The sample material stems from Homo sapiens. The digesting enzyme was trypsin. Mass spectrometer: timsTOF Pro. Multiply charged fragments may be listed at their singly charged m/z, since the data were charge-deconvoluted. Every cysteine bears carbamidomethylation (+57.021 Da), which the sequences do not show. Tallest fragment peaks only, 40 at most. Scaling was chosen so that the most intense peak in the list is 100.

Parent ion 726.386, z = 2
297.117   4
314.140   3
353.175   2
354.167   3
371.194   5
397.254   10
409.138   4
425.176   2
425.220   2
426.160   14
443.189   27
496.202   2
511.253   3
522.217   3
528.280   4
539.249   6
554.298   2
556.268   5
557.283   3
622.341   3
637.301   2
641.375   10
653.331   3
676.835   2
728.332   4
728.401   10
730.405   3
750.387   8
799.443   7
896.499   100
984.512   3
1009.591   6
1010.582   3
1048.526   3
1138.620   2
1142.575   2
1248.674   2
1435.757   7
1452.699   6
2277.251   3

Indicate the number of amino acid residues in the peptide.
Number of residues: 13.

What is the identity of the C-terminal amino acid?
Lysine, written K.

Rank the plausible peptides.
1) ANQEIPASPFHIK, probability 0.99

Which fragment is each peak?
896.50 → y8
443.19 → b4
426.16 → b4-NH3
397.25 → y3
641.38 → y5
728.40 → y6
799.44 → y7
539.25 → b5-NH3
1009.59 → y9
556.27 → b5
371.19 → internal-QEI
297.12 → b3-NH3
528.28 → a5
314.14 → b3
653.33 → b6
1248.67 → y11-H2O
425.18 → b4-H2O
1138.62 → y10

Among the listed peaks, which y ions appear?
y3, y5, y6, y7, y8, y9 and y10.

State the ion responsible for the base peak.
Peak m/z 896.499 -> y8: the last 8 residues (PASPFHIK), charge 1+.

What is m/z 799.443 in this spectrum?
The m/z 799.443 peak is y7, meaning the last 7 residues (ASPFHIK), charge 1+.